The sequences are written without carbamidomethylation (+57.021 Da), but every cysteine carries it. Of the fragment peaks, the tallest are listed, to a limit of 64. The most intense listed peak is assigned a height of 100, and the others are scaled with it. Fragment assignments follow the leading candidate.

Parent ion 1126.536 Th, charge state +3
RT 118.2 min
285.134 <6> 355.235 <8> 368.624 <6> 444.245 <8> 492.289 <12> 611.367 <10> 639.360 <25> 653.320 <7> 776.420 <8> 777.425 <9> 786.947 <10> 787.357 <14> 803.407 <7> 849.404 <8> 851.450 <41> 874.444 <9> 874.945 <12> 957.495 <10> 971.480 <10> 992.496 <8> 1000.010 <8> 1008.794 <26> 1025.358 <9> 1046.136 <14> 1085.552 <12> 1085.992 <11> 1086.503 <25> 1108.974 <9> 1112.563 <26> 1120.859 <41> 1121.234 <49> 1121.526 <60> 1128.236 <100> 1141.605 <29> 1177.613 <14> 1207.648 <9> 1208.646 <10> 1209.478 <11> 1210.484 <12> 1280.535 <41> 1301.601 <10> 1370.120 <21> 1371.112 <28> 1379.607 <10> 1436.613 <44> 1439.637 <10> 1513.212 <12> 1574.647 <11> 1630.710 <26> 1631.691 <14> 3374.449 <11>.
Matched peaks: 1436.613 y13, 1120.859 precursor-NH3+++, 1280.535 y11, 1630.710 y15, 639.360 b5, 1086.503 y20++ M+1, 1370.120 y25++, 787.357 y14++, 874.945 b15++ M+1, 1210.484 y10 M+1, 492.289 b4, 1209.478 y10, 1085.992 y20++, 1379.607 y12, 1301.601 y24++, 611.367 a5, 971.480 b17++, 874.444 b15++, 1025.358 y8, 1000.010 b18++, 992.496 b8, 776.420 b6, 355.235 b3
Possible peptides: {"ILQHFHSESKPICAVGHGVAALCCATNEDR": 0.90}
PTMs: only the fixed ones
Chemical formula: C142H225N45O45S3
Bonds covered: 13 of 29
Organism: Homo sapiens
Observed mass: 3376.586 Da
Order not fixed by the main ion series: I1-Q3, S7-E8, S9-K10, P11-V15, A21-L22, C23-R30

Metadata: Source species: Homo sapiens. Experimental condition: material: peripheral blood mononuclear cell nuclear extract; treatment: none (nuclear proteome); extract: nuclear extract, FASP digest; method: label-free, SAX fractionation; fraction: SAX pH 6. Cleavage enzyme: trypsin. Ions fragmented via HCD.